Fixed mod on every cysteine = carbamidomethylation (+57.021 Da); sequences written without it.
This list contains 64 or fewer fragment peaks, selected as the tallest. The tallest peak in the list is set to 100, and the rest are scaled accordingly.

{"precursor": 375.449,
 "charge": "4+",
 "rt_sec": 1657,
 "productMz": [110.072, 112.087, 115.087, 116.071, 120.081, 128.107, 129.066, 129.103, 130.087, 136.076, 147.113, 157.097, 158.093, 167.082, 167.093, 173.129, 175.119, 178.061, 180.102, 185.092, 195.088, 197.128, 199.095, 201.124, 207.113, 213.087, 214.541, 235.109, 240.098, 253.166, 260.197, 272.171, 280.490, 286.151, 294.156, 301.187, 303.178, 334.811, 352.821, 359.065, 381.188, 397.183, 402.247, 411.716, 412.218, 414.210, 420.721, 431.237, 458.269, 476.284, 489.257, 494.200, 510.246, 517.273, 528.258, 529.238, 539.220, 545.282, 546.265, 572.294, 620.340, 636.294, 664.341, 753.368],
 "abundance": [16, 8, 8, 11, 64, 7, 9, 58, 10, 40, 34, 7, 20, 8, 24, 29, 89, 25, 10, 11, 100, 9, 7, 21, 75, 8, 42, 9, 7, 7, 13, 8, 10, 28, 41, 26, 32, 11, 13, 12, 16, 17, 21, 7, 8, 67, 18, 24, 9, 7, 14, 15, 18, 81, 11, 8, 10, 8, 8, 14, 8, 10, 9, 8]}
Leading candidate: GHVSFKPSLDQQR
Posterior probability: 99%
Species: Homo sapiens
What each peak is: 195.088 -> b2, 175.119 -> y1, 207.113 -> int(SF-CO), 414.210 -> y3-NH3, 120.081 -> F immonium, 294.156 -> b3, 303.178 -> y2, 173.129 -> int(SL-CO), 286.151 -> y2-NH3, 431.237 -> y3, 167.093 -> a2, 201.124 -> int(SL), 158.093 -> y1-NH3, 420.721 -> b8++, 510.246 -> b5-H2O, 110.072 -> H immonium, 381.188 -> b4, 528.258 -> b5, 185.092 -> int(PS), 235.109 -> int(SF), 546.265 -> y4, 112.087 -> R-NH3 immonium, 412.218 -> b8-H2O++ isotope, 167.082 -> int(PS-H2O), 529.238 -> y4-NH3, 411.716 -> b8-H2O++, 157.097 -> int(PS-CO)

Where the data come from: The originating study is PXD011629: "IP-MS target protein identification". Protein cleavage by trypsin. Ions fragmented via HCD.